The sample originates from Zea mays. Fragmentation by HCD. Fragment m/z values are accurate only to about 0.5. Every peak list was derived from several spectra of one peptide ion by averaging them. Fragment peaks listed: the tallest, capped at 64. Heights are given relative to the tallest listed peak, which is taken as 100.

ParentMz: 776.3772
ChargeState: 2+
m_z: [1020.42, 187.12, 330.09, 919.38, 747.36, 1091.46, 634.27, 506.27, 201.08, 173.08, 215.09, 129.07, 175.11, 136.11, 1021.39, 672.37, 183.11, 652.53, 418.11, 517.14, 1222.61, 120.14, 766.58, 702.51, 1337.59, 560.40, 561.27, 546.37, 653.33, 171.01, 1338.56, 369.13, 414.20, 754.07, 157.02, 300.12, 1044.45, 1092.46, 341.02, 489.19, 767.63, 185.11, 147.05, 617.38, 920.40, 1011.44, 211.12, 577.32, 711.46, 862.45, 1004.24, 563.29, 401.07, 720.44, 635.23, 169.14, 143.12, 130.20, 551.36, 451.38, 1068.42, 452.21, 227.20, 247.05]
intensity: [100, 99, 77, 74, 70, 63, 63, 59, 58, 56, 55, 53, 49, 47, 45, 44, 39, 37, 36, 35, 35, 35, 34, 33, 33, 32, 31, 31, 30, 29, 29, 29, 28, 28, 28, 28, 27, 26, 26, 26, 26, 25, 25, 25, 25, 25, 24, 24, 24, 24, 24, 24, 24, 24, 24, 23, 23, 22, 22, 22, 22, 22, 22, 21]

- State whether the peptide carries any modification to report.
  Negative.

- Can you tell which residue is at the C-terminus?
  Arginine, R.

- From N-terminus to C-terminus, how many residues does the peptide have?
  Number of residues: 15.

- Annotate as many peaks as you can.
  [(175.11, "y1"), (506.27, "y4"), (577.32, "y5"), (634.27, "y6"), (747.36, "y7"), (862.45, "y8"), (919.38, "y9"), (1020.42, "y10"), (1091.46, "y11"), (546.37, "y11^2+"), (1222.61, "y12"), (1337.59, "y13"), (215.09, "b2"), (330.09, "b3"), (157.02, "y1-18"), (489.19, "y4-17"), (451.38, "y9-18^2+"), (187.12, "a2"), (136.11, "Y immonium"), (635.23, "y6 iso1"), (920.40, "y9 iso1"), (1021.39, "y10 iso1"), (1092.46, "y11 iso1"), (1338.56, "y13 iso1")]

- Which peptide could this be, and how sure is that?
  {"TLDMATGDLGAPAYR": "99%"}

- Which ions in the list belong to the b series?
  b2 and b3.